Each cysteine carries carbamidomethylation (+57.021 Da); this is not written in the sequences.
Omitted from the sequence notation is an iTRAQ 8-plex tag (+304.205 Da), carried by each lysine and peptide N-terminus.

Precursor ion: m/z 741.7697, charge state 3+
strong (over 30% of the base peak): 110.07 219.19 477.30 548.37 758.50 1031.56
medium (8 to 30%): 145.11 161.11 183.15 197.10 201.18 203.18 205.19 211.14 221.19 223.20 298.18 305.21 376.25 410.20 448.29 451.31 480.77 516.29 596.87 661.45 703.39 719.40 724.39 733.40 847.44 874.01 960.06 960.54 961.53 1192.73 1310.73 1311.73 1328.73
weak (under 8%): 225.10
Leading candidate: ATPESGLAPLSHPLPK
ID confidence: 99%
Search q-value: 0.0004 | Protein's organism: Phaeodactylum tricornutum | Measured neutral mass: 2222.287 Da
Fragment matches: y2 at 548.37 | y4 at 758.50 | b8 at 1031.56 | imm. H at 110.07 | b2 at 477.30 | b1 at 376.25 | y8++ at 596.87 | b6 at 847.44 | y1 at 451.31 | b11 at 1328.73 | tag ion at 305.21 | y5++ at 448.29 | y8 at 1192.73 | int(PLS) at 298.18 | y14++ at 874.01 | b12++ at 733.40 | b12-H2O++ at 724.39 | y3 at 661.45 | int(PL-CO) at 183.15 | b11-H2O isotope at 1311.73 | b11-H2O at 1310.73 | int(SH-CO) at 197.10 | b4 at 703.39 | int(PL) at 211.14 | int(SH) at 225.10

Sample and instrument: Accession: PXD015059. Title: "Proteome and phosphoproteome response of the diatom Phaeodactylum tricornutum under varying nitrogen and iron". The sample derives from Phaeodactylum tricornutum. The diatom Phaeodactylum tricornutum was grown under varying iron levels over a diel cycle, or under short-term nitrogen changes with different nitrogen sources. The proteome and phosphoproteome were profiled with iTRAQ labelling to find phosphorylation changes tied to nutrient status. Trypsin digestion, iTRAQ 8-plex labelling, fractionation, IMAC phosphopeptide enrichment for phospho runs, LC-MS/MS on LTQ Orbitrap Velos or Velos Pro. Sample details: material: cells. Peptides were produced with trypsin as the protease. Spectra were acquired on LTQ Orbitrap Velos.